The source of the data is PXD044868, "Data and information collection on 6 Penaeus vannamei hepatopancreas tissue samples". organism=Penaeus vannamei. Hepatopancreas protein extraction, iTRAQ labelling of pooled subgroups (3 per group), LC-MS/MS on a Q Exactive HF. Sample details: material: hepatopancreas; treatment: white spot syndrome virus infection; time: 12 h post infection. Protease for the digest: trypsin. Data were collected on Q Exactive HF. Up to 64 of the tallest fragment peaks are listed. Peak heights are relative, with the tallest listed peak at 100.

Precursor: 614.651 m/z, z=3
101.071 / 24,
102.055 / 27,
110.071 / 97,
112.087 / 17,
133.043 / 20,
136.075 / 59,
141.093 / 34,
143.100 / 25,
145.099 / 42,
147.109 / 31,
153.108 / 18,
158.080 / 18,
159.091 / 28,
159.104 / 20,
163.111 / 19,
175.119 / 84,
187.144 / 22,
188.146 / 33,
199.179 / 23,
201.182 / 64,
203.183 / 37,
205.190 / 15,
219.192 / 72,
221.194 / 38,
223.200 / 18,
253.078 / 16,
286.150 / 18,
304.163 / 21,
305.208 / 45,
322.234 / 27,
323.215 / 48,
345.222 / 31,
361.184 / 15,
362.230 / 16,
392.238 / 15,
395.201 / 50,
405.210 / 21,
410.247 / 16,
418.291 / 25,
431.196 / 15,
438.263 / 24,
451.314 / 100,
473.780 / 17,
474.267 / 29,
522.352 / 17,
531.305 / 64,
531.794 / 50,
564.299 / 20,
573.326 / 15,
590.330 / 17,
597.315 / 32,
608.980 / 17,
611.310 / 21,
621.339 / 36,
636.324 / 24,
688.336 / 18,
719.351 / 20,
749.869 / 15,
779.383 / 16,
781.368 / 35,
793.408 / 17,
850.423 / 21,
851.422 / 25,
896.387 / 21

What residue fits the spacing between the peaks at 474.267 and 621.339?
With a residue mass of 147.068, phenylalanine (F) matches the gap of 147.072.

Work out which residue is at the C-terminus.
The residue is arginine (R).

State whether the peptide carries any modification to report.
Yes. Mods: an iTRAQ 8-plex tag on the N-terminus and carbamidomethylation on C8.

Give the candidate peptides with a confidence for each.
(itraq8)-RELTAADC(cam)FELGR
Probability: 0.99
Next best: none in contention

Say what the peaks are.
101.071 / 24 unassigned,
102.055 / 27 imm(E),
110.071 / 97 unassigned,
112.087 / 17 imm(R-17),
133.043 / 20 imm(C(cam)),
136.075 / 59 unassigned,
141.093 / 34 unassigned,
143.100 / 25 unassigned,
145.099 / 42 unassigned,
147.109 / 31 unassigned,
153.108 / 18 unassigned,
158.080 / 18 unassigned,
159.091 / 28 unassigned,
159.104 / 20 unassigned,
163.111 / 19 unassigned,
175.119 / 84 y1,
187.144 / 22 unassigned,
188.146 / 33 unassigned,
199.179 / 23 unassigned,
201.182 / 64 unassigned,
203.183 / 37 unassigned,
205.190 / 15 unassigned,
219.192 / 72 unassigned,
221.194 / 38 unassigned,
223.200 / 18 unassigned,
253.078 / 16 unassigned,
286.150 / 18 unassigned,
304.163 / 21 unassigned,
305.208 / 45 unassigned,
322.234 / 27 unassigned,
323.215 / 48 unassigned,
345.222 / 31 y3,
361.184 / 15 unassigned,
362.230 / 16 unassigned,
392.238 / 15 unassigned,
395.201 / 50 unassigned,
405.210 / 21 unassigned,
410.247 / 16 unassigned,
418.291 / 25 unassigned,
431.196 / 15 unassigned,
438.263 / 24 b5^2+,
451.314 / 100 unassigned,
473.780 / 17 b6^2+,
474.267 / 29 y4,
522.352 / 17 unassigned,
531.305 / 64 b7^2+,
531.794 / 50 unassigned,
564.299 / 20 unassigned,
573.326 / 15 b2-17,
590.330 / 17 unassigned,
597.315 / 32 unassigned,
608.980 / 17 p-17^3+,
611.310 / 21 b8^2+,
621.339 / 36 y5,
636.324 / 24 unassigned,
688.336 / 18 unassigned,
719.351 / 20 unassigned,
749.869 / 15 unassigned,
779.383 / 16 unassigned,
781.368 / 35 y6,
793.408 / 17 unassigned,
850.423 / 21 unassigned,
851.422 / 25 unassigned,
896.387 / 21 y7

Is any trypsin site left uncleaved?
Missed cleavages: 1; C-terminal to R1.

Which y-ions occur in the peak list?
y1, y3, y4, y5, y6 and y7.

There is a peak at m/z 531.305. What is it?
The identity of the m/z 531.305 peak is b7^2+: the first 7 residues (RELTAAD), charge 2+.